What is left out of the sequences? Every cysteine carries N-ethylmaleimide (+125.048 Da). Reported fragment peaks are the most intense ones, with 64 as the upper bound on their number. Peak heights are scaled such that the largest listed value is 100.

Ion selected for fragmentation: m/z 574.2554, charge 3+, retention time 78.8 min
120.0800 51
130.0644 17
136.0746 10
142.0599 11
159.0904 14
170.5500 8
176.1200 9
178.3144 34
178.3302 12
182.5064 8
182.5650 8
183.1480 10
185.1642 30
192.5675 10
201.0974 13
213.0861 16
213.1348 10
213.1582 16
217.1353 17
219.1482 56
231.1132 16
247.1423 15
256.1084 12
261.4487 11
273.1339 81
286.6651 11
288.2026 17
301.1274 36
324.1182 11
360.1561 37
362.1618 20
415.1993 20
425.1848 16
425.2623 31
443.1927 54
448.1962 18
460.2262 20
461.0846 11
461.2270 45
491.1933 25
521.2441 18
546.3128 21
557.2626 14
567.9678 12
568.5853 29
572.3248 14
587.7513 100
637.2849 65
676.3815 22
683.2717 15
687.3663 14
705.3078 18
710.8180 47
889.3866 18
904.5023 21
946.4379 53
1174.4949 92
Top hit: NWFVCGSDDFHLR
Reliability: 99%
Mods: only the fixed ones | Elemental formula: C78H105N21O22S | Monoisotopic mass: 1719.7464 Da | Mass error: -1.2 ppm | Intensity explained: 51% | Neutral mass: 1719.744 Da
Annotated peaks: 120.0800 imm F, 159.0904 imm W, 213.1348 y(3)^2, 219.1482 int(FV-CO), 247.1423 int(FV), 273.1339 a(2), 286.6651 y(4)^2, 288.2026 y(2), 301.1274 b(2), 425.2623 y(3), 448.1962 b(3), 568.5853 parent-NH3^3, 572.3248 y(4), 587.7513 y(9)^2, 637.2849 y(10)^2, 710.8180 y(11)^2, 946.4379 y(8), 1174.4949 y(9)

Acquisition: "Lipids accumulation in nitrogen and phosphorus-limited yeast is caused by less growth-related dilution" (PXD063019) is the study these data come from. Organisms in this study: Yarrowia lipolytica and Rhodotorula toruloides. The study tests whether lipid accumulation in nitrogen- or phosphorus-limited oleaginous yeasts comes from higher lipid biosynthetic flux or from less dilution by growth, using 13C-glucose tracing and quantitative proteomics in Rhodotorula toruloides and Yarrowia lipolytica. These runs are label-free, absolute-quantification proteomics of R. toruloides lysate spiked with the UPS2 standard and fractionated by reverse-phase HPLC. Experimental condition: strain: IFO0880; material: cells; method: label-free data-dependent acquisition, Orbitrap Fusion Lumos. The digest was prepared with trypsin. Fragmentation = HCD.